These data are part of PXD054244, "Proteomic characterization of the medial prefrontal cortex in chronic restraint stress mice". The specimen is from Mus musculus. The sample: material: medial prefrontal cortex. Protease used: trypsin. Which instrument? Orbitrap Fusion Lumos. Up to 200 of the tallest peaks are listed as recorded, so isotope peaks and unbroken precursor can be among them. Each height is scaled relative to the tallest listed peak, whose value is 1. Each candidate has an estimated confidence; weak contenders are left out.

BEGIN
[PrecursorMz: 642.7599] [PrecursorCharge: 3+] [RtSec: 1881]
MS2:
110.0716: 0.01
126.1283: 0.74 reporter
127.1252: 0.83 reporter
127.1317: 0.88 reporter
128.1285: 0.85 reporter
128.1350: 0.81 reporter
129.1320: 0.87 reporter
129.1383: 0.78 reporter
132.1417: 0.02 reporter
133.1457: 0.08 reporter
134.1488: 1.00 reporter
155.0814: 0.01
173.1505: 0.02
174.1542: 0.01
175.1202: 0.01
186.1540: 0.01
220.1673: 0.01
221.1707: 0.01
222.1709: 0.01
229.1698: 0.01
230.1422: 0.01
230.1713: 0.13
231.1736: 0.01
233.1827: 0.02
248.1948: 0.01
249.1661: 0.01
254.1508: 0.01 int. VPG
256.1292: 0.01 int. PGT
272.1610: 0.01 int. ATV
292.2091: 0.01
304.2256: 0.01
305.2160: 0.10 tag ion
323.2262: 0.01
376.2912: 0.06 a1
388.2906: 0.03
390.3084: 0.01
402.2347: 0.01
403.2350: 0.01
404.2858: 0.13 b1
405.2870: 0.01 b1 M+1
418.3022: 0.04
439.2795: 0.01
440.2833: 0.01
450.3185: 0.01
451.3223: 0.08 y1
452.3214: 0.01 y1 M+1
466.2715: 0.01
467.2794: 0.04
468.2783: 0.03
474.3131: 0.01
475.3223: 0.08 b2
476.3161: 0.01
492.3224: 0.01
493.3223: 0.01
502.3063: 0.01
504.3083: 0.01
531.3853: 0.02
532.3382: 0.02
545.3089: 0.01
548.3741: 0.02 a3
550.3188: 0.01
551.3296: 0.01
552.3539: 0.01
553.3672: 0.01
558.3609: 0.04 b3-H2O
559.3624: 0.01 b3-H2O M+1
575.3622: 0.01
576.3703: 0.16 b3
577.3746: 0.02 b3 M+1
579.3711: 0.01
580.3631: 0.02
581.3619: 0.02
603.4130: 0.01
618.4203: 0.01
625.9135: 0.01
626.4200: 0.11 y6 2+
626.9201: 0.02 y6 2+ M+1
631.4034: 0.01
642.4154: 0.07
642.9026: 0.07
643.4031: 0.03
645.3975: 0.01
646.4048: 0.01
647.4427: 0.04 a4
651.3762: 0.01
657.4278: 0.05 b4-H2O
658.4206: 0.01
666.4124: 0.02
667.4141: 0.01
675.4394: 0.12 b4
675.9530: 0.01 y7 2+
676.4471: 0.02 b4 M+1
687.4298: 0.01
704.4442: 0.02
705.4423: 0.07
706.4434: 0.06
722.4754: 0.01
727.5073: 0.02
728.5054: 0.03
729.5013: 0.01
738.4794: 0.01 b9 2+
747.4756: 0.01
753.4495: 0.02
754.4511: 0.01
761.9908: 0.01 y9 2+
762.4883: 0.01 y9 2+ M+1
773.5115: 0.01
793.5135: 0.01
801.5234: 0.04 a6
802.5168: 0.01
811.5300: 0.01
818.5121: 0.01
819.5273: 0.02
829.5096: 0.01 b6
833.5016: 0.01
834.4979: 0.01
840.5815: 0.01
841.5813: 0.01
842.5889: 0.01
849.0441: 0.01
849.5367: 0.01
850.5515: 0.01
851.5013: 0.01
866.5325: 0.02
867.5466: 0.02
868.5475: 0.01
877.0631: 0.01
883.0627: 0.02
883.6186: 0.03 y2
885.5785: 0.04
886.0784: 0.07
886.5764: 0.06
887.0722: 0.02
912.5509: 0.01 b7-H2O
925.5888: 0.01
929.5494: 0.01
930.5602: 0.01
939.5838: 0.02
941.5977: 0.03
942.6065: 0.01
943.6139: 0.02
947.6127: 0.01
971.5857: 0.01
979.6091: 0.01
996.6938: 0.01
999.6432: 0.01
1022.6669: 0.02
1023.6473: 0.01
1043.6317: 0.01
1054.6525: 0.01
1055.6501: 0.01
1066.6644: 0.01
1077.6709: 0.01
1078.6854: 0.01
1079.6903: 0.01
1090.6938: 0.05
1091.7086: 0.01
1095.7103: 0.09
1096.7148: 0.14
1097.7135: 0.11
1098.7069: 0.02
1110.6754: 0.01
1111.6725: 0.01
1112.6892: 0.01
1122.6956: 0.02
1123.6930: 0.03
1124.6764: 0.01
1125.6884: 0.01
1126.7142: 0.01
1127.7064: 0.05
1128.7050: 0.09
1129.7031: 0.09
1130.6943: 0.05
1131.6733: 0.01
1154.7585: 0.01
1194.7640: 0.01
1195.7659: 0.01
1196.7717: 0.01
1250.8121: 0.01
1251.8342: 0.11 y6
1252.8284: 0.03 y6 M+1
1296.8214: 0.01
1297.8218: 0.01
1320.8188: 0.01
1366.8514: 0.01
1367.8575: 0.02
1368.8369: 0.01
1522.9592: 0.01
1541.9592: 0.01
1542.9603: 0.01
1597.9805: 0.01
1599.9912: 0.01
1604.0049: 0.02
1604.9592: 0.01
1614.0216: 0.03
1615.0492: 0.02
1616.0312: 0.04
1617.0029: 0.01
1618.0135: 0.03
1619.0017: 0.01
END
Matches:
1. (+304.21)-VATVPGTLK(+304.21)K(+304.21) | 99%
Elemental formula: C70[13C]21H159N15[15N]6O22 | Calculated monoisotopic mass: 1925.2495 Da | Mass error: +4.3 ppm | Backbone bonds with an ion: 7 of 9 | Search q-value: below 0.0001 | Protein match: Large ribosomal subunit protein uL30 (Rpl7, P14148) | Neutral mass: 1925.258 Da | Order not fixed by the main ion series: P5-G6, T7-L8